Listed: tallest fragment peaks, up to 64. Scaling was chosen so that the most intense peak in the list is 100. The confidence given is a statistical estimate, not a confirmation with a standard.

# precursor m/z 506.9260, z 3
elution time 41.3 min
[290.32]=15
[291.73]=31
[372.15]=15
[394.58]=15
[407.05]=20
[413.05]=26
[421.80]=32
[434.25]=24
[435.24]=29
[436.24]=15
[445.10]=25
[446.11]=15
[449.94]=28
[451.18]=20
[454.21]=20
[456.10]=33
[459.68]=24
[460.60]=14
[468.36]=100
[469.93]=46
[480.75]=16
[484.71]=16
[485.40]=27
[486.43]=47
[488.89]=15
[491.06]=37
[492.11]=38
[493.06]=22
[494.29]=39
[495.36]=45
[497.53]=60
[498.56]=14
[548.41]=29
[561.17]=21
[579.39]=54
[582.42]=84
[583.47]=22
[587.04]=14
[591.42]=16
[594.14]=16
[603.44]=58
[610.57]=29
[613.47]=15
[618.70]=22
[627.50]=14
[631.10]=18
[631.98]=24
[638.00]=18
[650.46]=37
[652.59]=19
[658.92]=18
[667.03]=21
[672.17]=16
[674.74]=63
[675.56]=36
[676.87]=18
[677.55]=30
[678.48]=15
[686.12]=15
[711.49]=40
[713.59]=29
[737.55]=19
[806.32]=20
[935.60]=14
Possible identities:
#1 [Carbamidomethyl]-IEREKEELMER: likely, 75%
Peak assignments:
435.24 y3
548.41 y4
677.55 y5
610.57 y9++
674.74 y10++
713.59 b5
421.80 b6++
486.43 b7++
678.48 y5 iso1

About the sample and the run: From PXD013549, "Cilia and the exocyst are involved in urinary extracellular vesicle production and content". This sample is of Canis lupus familiaris origin. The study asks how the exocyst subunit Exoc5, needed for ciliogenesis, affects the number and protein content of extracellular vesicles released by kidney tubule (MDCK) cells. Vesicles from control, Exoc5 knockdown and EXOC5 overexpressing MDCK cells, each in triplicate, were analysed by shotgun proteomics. Experimental condition: strain: MDCK; material: extracellular vesicles from conditioned medium; medium: MEM with 5% exosome-depleted FBS; extract: ultracentrifugation pellet, tryptic digest. The sample was digested using trypsin. Run on LTQ Orbitrap Elite. Low-resolution MS/MS; allow 0.5 m/z on fragment masses.